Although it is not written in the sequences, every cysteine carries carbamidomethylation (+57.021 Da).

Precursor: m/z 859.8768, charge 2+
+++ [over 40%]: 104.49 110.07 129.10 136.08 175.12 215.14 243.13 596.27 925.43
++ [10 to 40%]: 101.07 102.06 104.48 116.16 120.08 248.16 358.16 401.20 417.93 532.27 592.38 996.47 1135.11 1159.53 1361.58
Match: IEDSDYATEVSNM(ox)TK
Assignment confidence: 0.99
Modified residues: oxidation on M13; Elemental formula: C70H111N17O31S; Monoisotopic mass: 1717.7353 Da; Error: +2.2 ppm; Backbone bonds with an ion: 7 of 14; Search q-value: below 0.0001; Protein: Flagellin (flaA, Q06064); Location: 350-364; Protein's organism: Bordetella bronchiseptica; Residues whose order the peaks leave open: I1-E2, S4-D5, T8-V10, S11-M13, T14-K15
Matched peaks: immonium E at 102.06 | y_1-H2O at 129.10 | immonium Y at 136.08 | a_2 at 215.14 | b_2 at 243.13 | y_2 at 248.16 | b_3 at 358.16 | internal-ATEV at 401.20 | y_5-CH4SO at 532.27 | y_5 at 596.27 | y_8 at 925.43 | y_9 at 996.47 | y_10 at 1159.53 | y_12 at 1361.58

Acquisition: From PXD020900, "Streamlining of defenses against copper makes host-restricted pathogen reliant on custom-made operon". The origin of the sample is Bordetella bronchiseptica. Sample details: material: cells; medium: Stainer-Scholte medium. The digestion used trypsin. Acquisition instrument: Q Exactive.